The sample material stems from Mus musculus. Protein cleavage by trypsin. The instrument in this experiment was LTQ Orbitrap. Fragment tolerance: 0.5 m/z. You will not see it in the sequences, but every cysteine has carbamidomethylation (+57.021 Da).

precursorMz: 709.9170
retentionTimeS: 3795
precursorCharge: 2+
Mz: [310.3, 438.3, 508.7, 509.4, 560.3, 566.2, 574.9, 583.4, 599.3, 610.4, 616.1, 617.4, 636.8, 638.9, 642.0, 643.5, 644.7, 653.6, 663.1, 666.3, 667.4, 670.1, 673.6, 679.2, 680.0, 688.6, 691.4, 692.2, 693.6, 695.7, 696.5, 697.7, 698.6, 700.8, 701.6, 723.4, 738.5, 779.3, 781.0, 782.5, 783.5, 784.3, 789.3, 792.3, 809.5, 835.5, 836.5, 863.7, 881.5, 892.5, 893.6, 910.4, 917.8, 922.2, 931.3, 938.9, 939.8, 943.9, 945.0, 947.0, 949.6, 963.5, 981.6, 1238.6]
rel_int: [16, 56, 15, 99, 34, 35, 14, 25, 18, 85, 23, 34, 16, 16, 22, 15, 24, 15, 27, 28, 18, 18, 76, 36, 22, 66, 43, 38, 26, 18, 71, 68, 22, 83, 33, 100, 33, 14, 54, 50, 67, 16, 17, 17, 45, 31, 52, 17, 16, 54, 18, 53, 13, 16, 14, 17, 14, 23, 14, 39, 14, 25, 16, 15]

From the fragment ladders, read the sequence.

The precursor sits at m/z 709.9170 with charge 2+, so the neutral mass is 1417.819 Da.

y series from the C-terminal end, starting value H2O + H+ (19.018):
y2 310.3: +291.3 = a mass that would fit C(+57.02) + M, or K/Q + Y
y3 438.3: +128.0 = K/Q
y4 509.4: +71.1 = A
y5 610.4: +101.0 = T
y6 723.4: +113.0 = L/I
y7 836.5: +113.1 = L/I
y8 949.6: +113.1 = L/I
Remainder from the last y ion to MH+: 469.2 = a stretch that the mass alone does not identify

For the b series, read from the N-terminus and start from a proton (1.007):
b 583.4: +582.4 = a stretch that the mass alone does not identify
b 696.5: +113.1 = L/I
b 809.5: +113.0 = L/I
b 981.6: +172.1 = a mass that would fit A + T, or D + G
b 1238.6: +257.0 = a mass that would fit A + W, or C(+57.02) + P, or E + K/Q, or R + T
Step from the last b ion to MH+ less water: 162.2 = a stretch that the mass alone does not identify

Joining the ladders at b 1238.6 and y 310.3: 129.1 = E

Result: [469.2 Da]LLLTA(K/Q)E[162.2 Da], incomplete where a mass is shown. Read L as L or I.

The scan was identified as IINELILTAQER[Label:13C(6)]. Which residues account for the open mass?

469.2 Da is IINE, whose residues add up to 469.254.
162.2 Da is R[Label:13C(6)], whose residues add up to 162.121.
Whole peptide: calculated 1417.824 Da, measured 1417.819.

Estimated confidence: high, 99%
Ions assigned:
310.3	y2 +ER[Label:13C(6)]
438.3	y3 +Q
509.4	y4 +A
610.4	y5 +T
723.4	y6 +L
836.5	y7 +I
949.6	y8 +L
653.6	y11²⁺ +INE
583.4	b5
696.5	b6 +I
809.5	b7 +L
981.6	b9 +TA
1238.6	b11 +QE
700.8	precursor-H2O²⁺